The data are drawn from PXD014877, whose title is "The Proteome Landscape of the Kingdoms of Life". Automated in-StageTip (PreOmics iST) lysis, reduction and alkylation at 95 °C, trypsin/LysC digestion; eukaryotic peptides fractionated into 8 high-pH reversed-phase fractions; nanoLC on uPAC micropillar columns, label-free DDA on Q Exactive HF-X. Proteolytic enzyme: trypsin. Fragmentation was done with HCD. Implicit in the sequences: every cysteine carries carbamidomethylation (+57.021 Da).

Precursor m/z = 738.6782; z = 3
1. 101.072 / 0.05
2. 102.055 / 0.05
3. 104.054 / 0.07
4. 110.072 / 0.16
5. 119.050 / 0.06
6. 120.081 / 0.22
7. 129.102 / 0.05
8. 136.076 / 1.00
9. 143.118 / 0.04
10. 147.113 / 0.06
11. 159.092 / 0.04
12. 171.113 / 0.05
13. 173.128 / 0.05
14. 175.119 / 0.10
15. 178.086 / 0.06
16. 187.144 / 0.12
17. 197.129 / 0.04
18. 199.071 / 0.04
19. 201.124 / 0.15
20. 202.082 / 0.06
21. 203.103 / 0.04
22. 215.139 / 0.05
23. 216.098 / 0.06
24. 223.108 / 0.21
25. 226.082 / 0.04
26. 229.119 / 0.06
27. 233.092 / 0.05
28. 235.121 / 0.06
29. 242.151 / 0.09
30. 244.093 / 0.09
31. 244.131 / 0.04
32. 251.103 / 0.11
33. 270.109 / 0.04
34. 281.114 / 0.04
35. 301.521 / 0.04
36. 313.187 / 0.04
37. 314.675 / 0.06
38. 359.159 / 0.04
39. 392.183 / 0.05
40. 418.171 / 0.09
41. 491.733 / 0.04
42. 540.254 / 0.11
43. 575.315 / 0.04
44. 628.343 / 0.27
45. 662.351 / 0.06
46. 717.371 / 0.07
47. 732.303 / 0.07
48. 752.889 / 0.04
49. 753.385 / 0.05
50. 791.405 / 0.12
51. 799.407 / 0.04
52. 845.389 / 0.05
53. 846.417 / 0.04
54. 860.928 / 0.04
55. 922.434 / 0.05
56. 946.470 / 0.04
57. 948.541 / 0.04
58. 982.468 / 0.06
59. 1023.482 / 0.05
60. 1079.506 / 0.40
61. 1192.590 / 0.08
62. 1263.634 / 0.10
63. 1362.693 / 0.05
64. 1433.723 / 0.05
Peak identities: 281.114 = y2; 418.171 = y3; 732.303 = y5; 845.389 = y6; 982.468 = y7; 491.733 = y7++; 1079.506 = y8; 540.254 = y8++; 1192.590 = y9; 1263.634 = y10; 1362.693 = y11; 1433.723 = y12; 717.371 = y12++; 752.889 = y13++; 860.928 = y15++; 251.103 = b2; 233.092 = b2-H2O; 223.108 = a2; 143.118 = AV-CO internal; 171.113 = AV internal; 202.082 = SN internal; 216.098 = NE-CO internal; 226.082 = NE-H2O internal; 235.121 = PH internal; 242.151 = AAV internal; 244.093 = NE internal; 244.131 = TAA internal; 313.187 = AAVA internal; 359.159 = DTAA internal; 101.072 = Imm-Q; 102.055 = Imm-E; 110.072 = Imm-H; 120.081 = Imm-F; 136.076 = Imm-Y; 159.092 = Imm-W; 753.385 = y13++ isotope
Assignment: YSNEDTAAVALPHLWQHFD
Reliability: 0.99
PTMs: none
Elemental formula: C101H140N26O31
Matched intensity: 67%
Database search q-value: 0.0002
Measured neutral mass: 2213.013 Da
Peptide ends: one end was not made by the enzyme
Residues the ladder does not order: Y1-S2, N3-E4, D5-T6, W15-Q16, F18-D19